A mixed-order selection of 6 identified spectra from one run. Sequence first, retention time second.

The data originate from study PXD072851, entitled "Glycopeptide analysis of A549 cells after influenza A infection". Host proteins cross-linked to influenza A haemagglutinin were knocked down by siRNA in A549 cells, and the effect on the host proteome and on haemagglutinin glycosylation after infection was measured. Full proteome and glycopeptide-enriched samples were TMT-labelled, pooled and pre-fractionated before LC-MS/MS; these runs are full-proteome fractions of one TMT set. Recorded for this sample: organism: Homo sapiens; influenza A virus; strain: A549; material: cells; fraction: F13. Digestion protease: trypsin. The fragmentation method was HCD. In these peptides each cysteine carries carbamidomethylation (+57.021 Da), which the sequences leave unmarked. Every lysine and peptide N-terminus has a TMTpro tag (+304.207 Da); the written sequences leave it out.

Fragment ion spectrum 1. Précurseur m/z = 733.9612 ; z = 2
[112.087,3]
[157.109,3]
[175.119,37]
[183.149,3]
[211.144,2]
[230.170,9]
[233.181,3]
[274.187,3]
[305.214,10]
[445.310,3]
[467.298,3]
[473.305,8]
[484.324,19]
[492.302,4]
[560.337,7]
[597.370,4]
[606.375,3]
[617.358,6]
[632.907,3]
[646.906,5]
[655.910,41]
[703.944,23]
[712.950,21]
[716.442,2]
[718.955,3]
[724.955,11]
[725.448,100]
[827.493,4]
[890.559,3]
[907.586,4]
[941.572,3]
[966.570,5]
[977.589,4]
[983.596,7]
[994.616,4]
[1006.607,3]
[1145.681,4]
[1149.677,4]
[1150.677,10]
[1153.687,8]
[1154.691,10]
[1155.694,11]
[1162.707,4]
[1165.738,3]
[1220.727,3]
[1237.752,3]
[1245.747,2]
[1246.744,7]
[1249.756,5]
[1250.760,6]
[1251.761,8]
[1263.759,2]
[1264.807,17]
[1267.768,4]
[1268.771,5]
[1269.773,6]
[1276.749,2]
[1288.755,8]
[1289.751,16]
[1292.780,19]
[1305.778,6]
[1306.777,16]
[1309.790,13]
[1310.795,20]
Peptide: PASGPIRPIVR
Confidence: very high
Next best: n/a
Assignments: 725.448 prec-NH3++, 175.119 y1, 484.324 y4, 724.955 prec-H2O++, 305.214 whole tag, 473.305 b2, 560.337 b3, 983.596 b7, 617.358 b4, 966.570 b7-NH3, 646.906 b10++, 492.302 b7++, 907.586 y8, 994.616 y9, 977.589 y9-NH3, 597.370 b9++, 827.493 b6, 445.310 a2, 890.559 y8-NH3, 467.298 y4-NH3, 183.149 int(PI-CO), 112.087 imm. R-NH3, 274.187 y2, 157.109 y1-H2O, 211.144 int(PI)
Retention time: 38.3 min

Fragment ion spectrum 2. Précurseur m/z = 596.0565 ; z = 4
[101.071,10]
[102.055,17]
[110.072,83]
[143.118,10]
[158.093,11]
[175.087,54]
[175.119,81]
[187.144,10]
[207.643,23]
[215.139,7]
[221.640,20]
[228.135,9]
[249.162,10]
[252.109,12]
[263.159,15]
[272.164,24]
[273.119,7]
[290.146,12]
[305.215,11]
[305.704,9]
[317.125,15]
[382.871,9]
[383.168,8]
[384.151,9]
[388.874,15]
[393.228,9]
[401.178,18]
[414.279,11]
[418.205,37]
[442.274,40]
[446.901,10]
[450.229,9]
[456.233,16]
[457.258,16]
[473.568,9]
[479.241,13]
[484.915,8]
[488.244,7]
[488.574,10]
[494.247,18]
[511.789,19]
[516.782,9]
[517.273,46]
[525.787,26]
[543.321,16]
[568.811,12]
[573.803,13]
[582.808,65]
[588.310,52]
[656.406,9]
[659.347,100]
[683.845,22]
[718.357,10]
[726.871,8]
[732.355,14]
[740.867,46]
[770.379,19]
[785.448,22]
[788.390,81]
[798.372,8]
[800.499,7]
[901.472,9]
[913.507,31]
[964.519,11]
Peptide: HTLEQHNW[Oxidation]NIEAAVQDR
Confidence: high
Next best: n/a
Assignments: 659.347 y6, 110.072 imm. H, 788.390 y7, 175.119 y1, 582.808 b7++, 588.310 y5, 517.273 y4, 740.867 b9++, 442.274 b1, 418.205 y3, 913.507 b5, 525.787 b6++, 272.164 b2++, 785.448 b4, 683.845 b8++, 221.640 b1++, 770.379 y7-H2O, 494.247 b9+++, 401.178 y3-NH3, 102.055 imm. E, 457.258 b5++, 543.321 b2, 456.233 b8+++, 263.159 b2-H2O++, 388.874 b7+++, 317.125 int(NW[Oxidation]), 732.355 b9-NH3++, 573.803 b7-H2O++, 290.146 y2, 252.109 int(HN), 158.093 y1-NH3, 305.215 whole tag, 414.279 a1, 187.144 int(TL-CO), 101.071 imm. Q, 393.228 b4++, 516.782 b6-H2O++, 656.406 b3, 228.135 int(NI), 901.472 y8, 273.119 y2-NH3, 215.139 int(TL)
Retention time: 48.5 min

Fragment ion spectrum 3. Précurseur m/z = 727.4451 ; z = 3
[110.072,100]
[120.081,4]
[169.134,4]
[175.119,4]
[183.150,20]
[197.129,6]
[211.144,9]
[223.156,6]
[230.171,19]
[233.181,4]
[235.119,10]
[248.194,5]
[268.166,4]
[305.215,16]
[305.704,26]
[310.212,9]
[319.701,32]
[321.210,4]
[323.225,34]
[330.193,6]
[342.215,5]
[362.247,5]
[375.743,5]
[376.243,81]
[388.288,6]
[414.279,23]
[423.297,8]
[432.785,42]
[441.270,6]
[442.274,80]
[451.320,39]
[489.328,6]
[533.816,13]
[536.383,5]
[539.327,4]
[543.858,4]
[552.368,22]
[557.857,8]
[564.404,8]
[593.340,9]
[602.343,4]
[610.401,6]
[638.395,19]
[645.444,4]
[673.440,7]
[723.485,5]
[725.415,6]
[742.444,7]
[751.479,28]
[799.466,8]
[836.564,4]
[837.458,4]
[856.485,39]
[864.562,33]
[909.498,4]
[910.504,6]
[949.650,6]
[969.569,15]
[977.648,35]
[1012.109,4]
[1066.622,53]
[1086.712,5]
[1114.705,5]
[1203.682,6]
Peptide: HPVLLLHPLGGW[Trp->Kynurenin]TK
Confidence: high
Next best: n/a
Assignments: 110.072 imm. H, 376.243 b4++, 442.274 b1, 1066.622 y7, 432.785 b5++, 856.485 y5, 451.320 y1, 977.648 b6, 864.562 b5, 319.701 b3++, 751.479 b4, 414.279 a1, 552.368 y2, 183.150 int(PL-CO), 638.395 b3, 305.215 whole tag, 969.569 y6, 533.816 y7++, 235.119 int(HP), 310.212 int(PVL), 211.144 int(PL), 593.340 y8-H2O++, 799.466 y4, 423.297 int(PVLL), 557.857 b7++, 673.440 int(PVLLLH), 742.444 y3, 610.401 a3, 489.328 b6++, 197.129 int(PV), 725.415 y3-NH3, 949.650 a6, 1203.682 y8, 536.383 int(PVLLL), 1114.705 b7, 723.485 a4, 1086.712 a7, 836.564 a5, 169.134 int(PV-CO), 268.166 int(PLG), 539.327 b2, 602.343 y8++
Retention time: 81.0 min

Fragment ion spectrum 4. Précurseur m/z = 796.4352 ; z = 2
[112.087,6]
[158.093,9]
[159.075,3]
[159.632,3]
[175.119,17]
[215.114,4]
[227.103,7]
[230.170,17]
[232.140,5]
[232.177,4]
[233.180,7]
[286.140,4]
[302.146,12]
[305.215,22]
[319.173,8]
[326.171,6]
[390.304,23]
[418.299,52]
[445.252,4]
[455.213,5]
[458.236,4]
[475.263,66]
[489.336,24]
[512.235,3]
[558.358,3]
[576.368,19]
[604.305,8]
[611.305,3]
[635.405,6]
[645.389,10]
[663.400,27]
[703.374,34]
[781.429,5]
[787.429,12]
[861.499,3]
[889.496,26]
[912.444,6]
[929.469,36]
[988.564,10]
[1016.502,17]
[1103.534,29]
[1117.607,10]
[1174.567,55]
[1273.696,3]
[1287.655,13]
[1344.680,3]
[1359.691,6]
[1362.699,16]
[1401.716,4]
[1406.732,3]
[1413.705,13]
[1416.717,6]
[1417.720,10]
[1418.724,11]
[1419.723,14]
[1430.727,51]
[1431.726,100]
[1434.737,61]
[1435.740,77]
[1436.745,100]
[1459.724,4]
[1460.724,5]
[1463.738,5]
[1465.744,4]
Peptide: LASSPEVEGVSGR
Confidence: very high
Next best: n/a
Assignments: 475.263 y5, 1174.567 y12, 418.299 b1, 929.469 y9, 703.374 y7, 1103.534 y11, 663.400 b4, 889.496 b6, 489.336 b2, 390.304 a1, 305.215 whole tag, 576.368 b3, 175.119 y1, 1016.502 y10, 787.429 prec-H2O++, 302.146 y3-NH3, 645.389 b4-H2O, 1117.607 b8, 988.564 b7, 158.093 y1-NH3, 604.305 y6, 319.173 y3, 227.103 int(PE), 326.171 int(PEV), 112.087 imm. R-NH3, 912.444 y9-NH3, 635.405 a4, 455.213 int(PEVE), 232.140 y2, 215.114 y2-NH3, 286.140 int(VEG), 458.236 y5-NH3, 1273.696 b10, 159.075 int(AS), 512.235 int(PEVEG), 611.305 int(PEVEGV), 558.358 b3-H2O, 861.499 a6
Retention time: 45.7 min

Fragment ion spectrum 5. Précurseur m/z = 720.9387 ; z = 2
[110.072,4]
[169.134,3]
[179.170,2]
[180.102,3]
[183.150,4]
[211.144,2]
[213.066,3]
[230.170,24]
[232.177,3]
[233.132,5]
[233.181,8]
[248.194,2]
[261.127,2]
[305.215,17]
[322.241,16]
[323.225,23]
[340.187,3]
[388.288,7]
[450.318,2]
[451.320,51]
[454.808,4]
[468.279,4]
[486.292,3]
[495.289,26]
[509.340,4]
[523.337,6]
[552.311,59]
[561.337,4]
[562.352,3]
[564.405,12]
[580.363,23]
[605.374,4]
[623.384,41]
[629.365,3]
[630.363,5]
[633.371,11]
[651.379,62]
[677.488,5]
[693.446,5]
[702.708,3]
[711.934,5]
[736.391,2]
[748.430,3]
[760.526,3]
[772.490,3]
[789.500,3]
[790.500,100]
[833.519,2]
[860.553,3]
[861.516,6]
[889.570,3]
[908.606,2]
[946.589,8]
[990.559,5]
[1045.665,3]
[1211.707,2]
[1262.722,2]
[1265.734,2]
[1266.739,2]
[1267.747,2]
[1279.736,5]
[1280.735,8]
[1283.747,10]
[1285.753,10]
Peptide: W[Trp->Kynurenin]GVPIEK
Confidence: high
Next best: n/a
Assignments: 790.500 y4, 651.379 b3, 552.311 b2, 451.320 y1, 623.384 a3, 495.289 b1, 580.363 y2, 305.215 whole tag, 633.371 b3-H2O, 946.589 y6, 861.516 b5, 990.559 b6, 711.934 prec-H2O++, 693.446 y3, 183.150 int(PI-CO), 889.570 y5, 748.430 b4, 340.187 int(PIE), 772.490 y4-H2O, 562.352 y2-H2O, 211.144 int(PI), 833.519 a5
Retention time: 73.0 min

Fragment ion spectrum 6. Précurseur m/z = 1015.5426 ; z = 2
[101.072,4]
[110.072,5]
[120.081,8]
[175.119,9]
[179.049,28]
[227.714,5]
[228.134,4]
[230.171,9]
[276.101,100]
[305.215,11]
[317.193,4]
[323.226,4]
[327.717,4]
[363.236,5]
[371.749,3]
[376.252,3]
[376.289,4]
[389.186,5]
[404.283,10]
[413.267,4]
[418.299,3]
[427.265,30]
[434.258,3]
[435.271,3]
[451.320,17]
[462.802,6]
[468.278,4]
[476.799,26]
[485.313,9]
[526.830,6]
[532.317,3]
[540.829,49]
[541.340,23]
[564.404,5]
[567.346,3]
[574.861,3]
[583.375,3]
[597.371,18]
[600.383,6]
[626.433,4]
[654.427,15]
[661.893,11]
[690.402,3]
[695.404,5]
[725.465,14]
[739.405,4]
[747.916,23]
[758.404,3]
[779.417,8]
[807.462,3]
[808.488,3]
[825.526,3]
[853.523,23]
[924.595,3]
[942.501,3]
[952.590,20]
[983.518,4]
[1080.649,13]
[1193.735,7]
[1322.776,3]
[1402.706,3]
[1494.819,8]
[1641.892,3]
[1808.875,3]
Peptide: VHLAQVQIEGDFLPC
Confidence: very high
Next best: n/a
Assignments: 276.101 y2, 540.829 b7++, 179.049 y1, 747.916 b11++, 541.340 b2, 853.523 b5, 952.590 b6, 597.371 b8++, 654.427 b3, 725.465 b4, 1080.649 b7, 661.893 b9++, 305.215 whole tag, 404.283 b1, 1494.819 b11, 120.081 imm. F, 1193.735 b8, 389.186 y3, 110.072 imm. H, 739.405 b11-NH3++, 376.289 a1, 228.134 int(QV), 101.072 imm. Q, 626.433 a3, 825.526 a5, 532.317 b7-NH3++, 924.595 a6, 1641.892 b12, 690.402 b10++, 1322.776 b9
Retention time: 102.6 min